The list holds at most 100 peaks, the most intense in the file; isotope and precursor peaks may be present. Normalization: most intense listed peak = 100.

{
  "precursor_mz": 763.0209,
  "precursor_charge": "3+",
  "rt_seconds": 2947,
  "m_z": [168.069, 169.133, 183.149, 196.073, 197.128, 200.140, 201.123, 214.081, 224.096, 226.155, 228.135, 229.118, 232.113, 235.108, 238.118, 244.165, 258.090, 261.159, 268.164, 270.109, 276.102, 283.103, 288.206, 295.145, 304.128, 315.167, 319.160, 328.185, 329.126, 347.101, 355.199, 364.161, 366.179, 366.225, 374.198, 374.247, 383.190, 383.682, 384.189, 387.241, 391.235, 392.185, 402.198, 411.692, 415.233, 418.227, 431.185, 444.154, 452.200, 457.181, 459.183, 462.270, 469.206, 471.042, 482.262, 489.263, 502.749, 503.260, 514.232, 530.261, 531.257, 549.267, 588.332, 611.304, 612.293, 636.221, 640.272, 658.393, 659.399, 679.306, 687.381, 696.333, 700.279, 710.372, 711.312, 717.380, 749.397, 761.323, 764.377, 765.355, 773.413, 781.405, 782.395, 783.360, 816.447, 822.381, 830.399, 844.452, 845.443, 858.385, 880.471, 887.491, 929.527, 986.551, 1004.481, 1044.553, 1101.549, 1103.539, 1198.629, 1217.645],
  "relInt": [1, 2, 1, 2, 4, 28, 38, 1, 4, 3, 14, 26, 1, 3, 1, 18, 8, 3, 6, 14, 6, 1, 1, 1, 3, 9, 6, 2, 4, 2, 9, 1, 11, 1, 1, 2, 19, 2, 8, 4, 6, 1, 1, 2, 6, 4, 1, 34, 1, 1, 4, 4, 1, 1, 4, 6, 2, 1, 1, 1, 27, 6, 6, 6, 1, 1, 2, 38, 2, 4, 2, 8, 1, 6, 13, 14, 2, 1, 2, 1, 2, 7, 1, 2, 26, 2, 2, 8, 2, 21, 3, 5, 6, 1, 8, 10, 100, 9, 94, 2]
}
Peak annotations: 244.165 = y(2) +PK, 391.235 = y(3) +F, 462.270 = y(4) +A, 658.393 = y(6) +PV, 773.413 = y(7) +D, 844.452 = y(8) +A, 1004.481 = y(9) +C[Carbamidomethyl], 502.749 = y(9)(2+), 1101.549 = y(10) +P, 228.135 = b(2) +[Carbamidomethyl]-AV, 315.167 = b(3) +S, 402.198 = b(4) +S, 549.267 = b(5) +F, 696.333 = b(6) +F, 783.360 = b(7) +S, 226.155 = y(2)-H2O, 531.257 = b(5)-H2O, 765.355 = b(7)-H2O, 822.381 = b(8)-H2O, 200.140 = a(2), 268.164 = internal PVA, 329.126 = internal PC[Carbamidomethyl]A, 347.101 = internal C[Carbamidomethyl]AD, 383.190 = internal ADPV, 415.233 = internal PVAF, 444.154 = internal PC[Carbamidomethyl]AD, 469.206 = internal SSFF, 640.272 = internal PC[Carbamidomethyl]ADPV, 659.399 = y(6) M+1
Best match: [Carbamidomethyl]-AVSSFFSGSC[Carbamidomethyl]VPC[Carbamidomethyl]ADPVAFPK (confidence 0.70)
Measured neutral mass: 2286.041 Da

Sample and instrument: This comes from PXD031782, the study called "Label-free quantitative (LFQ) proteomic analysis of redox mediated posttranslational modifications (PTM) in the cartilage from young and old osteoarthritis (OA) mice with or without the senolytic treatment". The specimen is from Mus musculus. Experimental condition: strain: C57BL/6; material: knee joint cartilage; health: osteoarthritis (anterior cruciate ligament transection). For digestion, trypsin was used. Run on Q Exactive HF.